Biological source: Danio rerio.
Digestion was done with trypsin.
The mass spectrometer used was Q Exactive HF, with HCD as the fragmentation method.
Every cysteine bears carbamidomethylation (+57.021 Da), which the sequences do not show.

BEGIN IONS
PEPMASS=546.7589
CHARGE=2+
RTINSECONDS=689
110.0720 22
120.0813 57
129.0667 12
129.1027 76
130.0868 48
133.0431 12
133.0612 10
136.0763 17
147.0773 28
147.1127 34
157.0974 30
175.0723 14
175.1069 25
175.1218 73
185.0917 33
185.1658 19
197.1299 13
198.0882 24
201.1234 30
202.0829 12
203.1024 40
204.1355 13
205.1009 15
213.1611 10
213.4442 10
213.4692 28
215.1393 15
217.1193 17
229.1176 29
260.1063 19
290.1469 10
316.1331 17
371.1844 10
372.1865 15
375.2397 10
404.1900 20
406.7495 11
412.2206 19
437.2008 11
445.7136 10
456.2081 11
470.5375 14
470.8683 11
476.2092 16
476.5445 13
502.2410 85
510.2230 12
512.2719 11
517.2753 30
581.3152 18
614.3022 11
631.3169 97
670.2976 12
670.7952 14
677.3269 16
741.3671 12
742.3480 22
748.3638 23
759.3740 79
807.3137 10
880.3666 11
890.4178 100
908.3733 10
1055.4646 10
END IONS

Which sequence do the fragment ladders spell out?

The precursor ion at m/z 546.7589 carries charge 2+, so its neutral mass is 1091.503 Da.

For the y series, read from the C-terminus and start from water plus a proton (19.018):
y1 175.1218: +156.1040 = R
y2 290.1469: +115.0251 = D
y3 404.1900: +114.0431 = N
y4 517.2753: +113.0853 = L/I
y5 631.3169: +114.0416 = N
y6 759.3740: +128.0571 = Q
y7 890.4178: +131.0438 = M
How far from the last y ion to MH+? 202.09 = a gap that may be A + M, or T + T (this step gives no order)

Putting the steps together: [gap 202.09]MQNLNDR. This is not a full sequence. Leu and Ile weigh the same, so both are written L.

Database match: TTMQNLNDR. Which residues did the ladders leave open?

202.09: TT, 202.095 by calculation
Total: 1091.503 Da calculated, 1091.503 Da from the precursor.

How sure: almost certain
Interpreted peaks: a2 = 175.1069, y1 = 175.1218, b2-H2O = 185.0917, b2 = 203.1024, y2 = 290.1469, b3-H2O = 316.1331, y6-H2O²⁺ = 371.1844, y3 = 404.1900, y7-NH3²⁺ = 437.2008, y7²⁺ = 445.7136, y4 = 517.2753, y5 = 631.3169, y6-H2O = 741.3671, y6-NH3 = 742.3480, y6 = 759.3740, y7 = 890.4178